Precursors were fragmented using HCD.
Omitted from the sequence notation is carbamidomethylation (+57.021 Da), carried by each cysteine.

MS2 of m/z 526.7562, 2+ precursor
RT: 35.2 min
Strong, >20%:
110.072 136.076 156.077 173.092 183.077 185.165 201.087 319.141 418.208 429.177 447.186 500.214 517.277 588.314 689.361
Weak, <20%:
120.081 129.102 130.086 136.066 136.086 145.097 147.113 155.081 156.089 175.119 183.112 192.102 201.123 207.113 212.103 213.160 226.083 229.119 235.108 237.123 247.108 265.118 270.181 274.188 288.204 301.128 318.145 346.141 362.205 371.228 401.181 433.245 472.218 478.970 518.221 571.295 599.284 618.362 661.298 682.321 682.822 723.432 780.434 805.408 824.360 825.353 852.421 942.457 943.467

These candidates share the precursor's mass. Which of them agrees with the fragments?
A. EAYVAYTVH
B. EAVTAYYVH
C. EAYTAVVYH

EAYTAVVYH, option C. Ion types: b and y; matched: 4 for A, 4 for B and 8 for C.

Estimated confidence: very high
Interpreted peaks:
156.08 y1
319.14 y2
418.21 y3
517.28 y4
588.31 y5
689.36 y6
852.42 y7
201.09 b2
301.13 y2-H2O
183.08 b2-H2O
346.14 b3-H2O
447.19 b4-H2O
518.22 b5-H2O
173.09 a2
207.11 int. AY-CO
235.11 int. AY
237.12 int. YT-CO
247.11 int. YT-H2O
265.12 int. YT
270.18 int. AVV
362.21 int. VVY
371.23 int. TAVV
433.25 int. AVVY
110.07 immonium H
136.08 immonium Y